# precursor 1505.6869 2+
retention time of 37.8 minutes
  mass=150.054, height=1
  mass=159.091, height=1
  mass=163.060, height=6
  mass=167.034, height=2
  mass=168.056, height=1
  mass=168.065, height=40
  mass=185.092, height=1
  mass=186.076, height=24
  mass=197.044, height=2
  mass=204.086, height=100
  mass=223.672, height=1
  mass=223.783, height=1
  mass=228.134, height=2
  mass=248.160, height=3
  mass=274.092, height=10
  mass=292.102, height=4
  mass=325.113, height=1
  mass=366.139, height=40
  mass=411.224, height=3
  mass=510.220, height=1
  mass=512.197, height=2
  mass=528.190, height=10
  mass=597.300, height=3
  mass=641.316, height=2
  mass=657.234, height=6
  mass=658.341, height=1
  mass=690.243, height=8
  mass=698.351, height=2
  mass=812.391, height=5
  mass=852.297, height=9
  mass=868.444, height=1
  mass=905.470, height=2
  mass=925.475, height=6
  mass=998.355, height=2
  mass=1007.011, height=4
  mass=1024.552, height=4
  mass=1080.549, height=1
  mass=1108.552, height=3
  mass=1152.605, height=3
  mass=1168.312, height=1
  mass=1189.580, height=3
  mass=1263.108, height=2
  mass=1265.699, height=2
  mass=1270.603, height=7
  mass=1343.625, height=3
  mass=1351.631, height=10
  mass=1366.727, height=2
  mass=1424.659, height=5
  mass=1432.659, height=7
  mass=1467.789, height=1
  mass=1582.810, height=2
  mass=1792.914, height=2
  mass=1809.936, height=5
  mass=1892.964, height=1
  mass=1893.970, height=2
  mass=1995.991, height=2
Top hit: LNDTTLQVLNTWYTK with an N-glycan of about 1200 Da, composition not settled, probability 0.90
Explained peaks: oxonium HexNAc = 204.086 | oxonium HexNAc-2H2O = 168.065 | oxonium HexHexNAc = 366.139 | oxonium HexNAc-H2O = 186.076 | Y5++ = 1351.631 | oxonium Hex2HexNAc = 528.190 | Y4++ = 1270.603 | y7 = 925.475 | y6 = 812.391 | Y0 = 1809.936 | Y1++ = 1007.011 | y8 = 1024.552 | Y2++ = 1108.552 | y3 = 411.224 | Y3++ = 1189.580 | y9 = 1152.605 | y4 = 597.300 | y2 = 248.160 | oxonium HexHexNAcFuc = 512.197 | y13 = 1582.810 | y5 = 698.351 | Y0++ = 905.470 | b6-NH3 = 641.316 | y10 = 1265.699 | b2 = 228.134 | y11 = 1366.727 | y12 = 1467.789 | imm(W) = 159.091 | b8-NH3 = 868.444 | b6 = 658.341

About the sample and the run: The peptides result from digestion with trypsin. The method of fragmentation was HCD.